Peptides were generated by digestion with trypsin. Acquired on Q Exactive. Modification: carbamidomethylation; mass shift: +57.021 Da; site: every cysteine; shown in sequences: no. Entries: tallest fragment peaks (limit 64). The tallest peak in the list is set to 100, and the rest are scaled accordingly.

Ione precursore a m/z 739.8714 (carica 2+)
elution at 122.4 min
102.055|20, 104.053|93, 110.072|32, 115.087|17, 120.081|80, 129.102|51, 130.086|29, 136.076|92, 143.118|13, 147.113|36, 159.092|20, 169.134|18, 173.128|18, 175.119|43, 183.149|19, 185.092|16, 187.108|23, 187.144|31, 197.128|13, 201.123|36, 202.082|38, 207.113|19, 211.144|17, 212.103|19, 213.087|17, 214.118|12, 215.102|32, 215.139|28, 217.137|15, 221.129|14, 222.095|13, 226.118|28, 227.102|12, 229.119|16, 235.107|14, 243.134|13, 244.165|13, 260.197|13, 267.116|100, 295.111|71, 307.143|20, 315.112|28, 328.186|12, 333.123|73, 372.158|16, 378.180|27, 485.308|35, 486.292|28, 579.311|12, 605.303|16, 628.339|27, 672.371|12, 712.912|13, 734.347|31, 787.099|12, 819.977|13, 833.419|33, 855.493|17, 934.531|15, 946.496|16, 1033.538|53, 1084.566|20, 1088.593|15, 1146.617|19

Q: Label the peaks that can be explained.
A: 147.113 -> y1 +K, 307.143 -> y2 +C, 378.180 -> y3 +A, 605.303 -> y5 +NL, 734.347 -> y6 +E, 833.419 -> y7 +V, 946.496 -> y8 +L, 1033.538 -> y9 +S, 1146.617 -> y10 +I, 202.082 -> b2 +NS, 333.123 -> b3 +M, 129.102 -> y1-H2O, 130.086 -> y1-NH3, 315.112 -> b3-H2O, 102.055 -> imm E, 104.053 -> imm M

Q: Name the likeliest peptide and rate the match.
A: NSMISLVENLACK
Reliability: confident

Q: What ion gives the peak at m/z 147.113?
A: The annotation at m/z 147.113 is y1, which stands for the last residue (K), charge 1+.

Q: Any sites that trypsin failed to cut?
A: Missed sites: 0.

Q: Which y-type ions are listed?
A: y1, y2, y3, y5, y6, y7, y8, y9 and y10.